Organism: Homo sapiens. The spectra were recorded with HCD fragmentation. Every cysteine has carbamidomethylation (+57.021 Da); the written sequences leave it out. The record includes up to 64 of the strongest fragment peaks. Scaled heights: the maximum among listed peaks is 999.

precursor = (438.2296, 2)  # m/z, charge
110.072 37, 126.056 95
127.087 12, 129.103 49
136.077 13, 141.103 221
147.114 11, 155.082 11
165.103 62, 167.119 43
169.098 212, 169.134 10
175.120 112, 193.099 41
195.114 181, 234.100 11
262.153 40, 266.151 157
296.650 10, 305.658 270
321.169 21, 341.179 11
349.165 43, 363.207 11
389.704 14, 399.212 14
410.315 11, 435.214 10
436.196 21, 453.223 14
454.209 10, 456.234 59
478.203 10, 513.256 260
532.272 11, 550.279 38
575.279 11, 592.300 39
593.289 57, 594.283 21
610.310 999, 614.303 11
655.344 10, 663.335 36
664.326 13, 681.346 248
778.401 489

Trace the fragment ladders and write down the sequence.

Precursor m/z = 438.2296, charge = 2+, neutral mass = 874.445 Da.

y ions read from the C-terminal end; the starting point is water plus a proton (19.018):
y1 175.120: +156.102 = R
y2 262.153: +87.033 = S
y3 399.212: +137.059 = H
y4 456.234: +57.022 = G
y5 513.256: +57.022 = G
y6 610.310: +97.054 = P
y7 681.346: +71.036 = A
y8 778.401: +97.055 = P
From the last y ion to the intact peptide (MH+): 97.05 = P

b ions in order from the N-terminus, measured from a proton (1.007):
b2 195.114: +194.107 = perhaps P + P
b3 266.151: +71.037 = A
b4 363.207: +97.056 = P
b ion 614.303: +251.096 = a gap (could be H + N, in either order)
Delta (MH+ - H2O - last b): 243.14 = a gap (could be D + K, or R + S, in either order)

We match the spectrum to PPAPGGHSR, calculated mass 874.441 Da.

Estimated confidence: 0.99
Fragment matches:
mz,ion
110.072,imm H
127.087,PG-CO internal
141.103,PA-CO internal
155.082,PG internal
167.119,a2
169.098,PA internal
175.120,y1
195.114,b2
262.153,y2
266.151,b3
296.650,y6-H2O^2+
305.658,y6^2+
341.179,y7^2+
349.165,PGGH internal
363.207,b4
389.704,y8^2+
399.212,y3
436.196,PGGHS internal
456.234,y4
513.256,y5
592.300,y6-H2O
593.289,y6-NH3
610.310,y6
614.303,b7
663.335,y7-H2O
664.326,y7-NH3
681.346,y7
778.401,y8